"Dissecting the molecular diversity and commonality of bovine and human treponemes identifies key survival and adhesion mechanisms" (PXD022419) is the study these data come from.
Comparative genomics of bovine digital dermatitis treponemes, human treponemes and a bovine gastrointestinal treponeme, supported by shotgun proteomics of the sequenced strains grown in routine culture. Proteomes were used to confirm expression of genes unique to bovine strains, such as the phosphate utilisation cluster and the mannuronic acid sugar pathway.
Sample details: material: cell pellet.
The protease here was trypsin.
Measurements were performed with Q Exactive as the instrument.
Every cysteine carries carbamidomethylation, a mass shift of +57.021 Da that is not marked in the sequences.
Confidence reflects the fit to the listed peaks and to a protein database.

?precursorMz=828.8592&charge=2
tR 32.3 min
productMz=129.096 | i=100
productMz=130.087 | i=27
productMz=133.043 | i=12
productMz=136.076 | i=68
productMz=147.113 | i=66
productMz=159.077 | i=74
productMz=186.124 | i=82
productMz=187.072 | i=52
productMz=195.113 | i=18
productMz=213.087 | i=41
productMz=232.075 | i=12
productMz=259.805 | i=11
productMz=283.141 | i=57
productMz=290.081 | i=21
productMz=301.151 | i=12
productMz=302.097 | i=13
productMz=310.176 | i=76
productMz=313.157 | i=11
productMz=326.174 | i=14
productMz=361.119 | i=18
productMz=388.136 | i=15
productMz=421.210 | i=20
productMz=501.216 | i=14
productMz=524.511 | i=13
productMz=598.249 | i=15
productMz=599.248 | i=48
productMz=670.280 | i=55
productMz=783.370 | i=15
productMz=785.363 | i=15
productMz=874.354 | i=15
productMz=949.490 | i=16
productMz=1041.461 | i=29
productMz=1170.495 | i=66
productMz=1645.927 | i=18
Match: DADGKEEEIACEYK
Estimated confidence: 99%
Modified residues: only the fixed ones; Formula: C68H105N17O29S; Calculated monoisotopic mass: 1655.6985 Da; Error: +3.2 ppm; Share of listed intensity explained: 71%; Neutral mass: 1655.704 Da
Peak assignments: {"y1-NH3": 130.09, "immonium C(cam)": 133.04, "immonium Y": 136.08, "y1": 147.11, "a2": 159.08, "internal GK": 186.12, "b2": 187.07, "internal AC": 232.08, "internal CE": 290.08, "internal DGK": 301.15, "b3": 302.10, "y2": 310.18, "internal ACE": 361.12, "internal EEE": 388.14, "y3-H2O": 421.21, "internal EEEI": 501.22, "b6-H2O": 598.25, "y4": 599.25, "y5": 670.28, "y6": 783.37, "y8": 1041.46, "y9": 1170.50}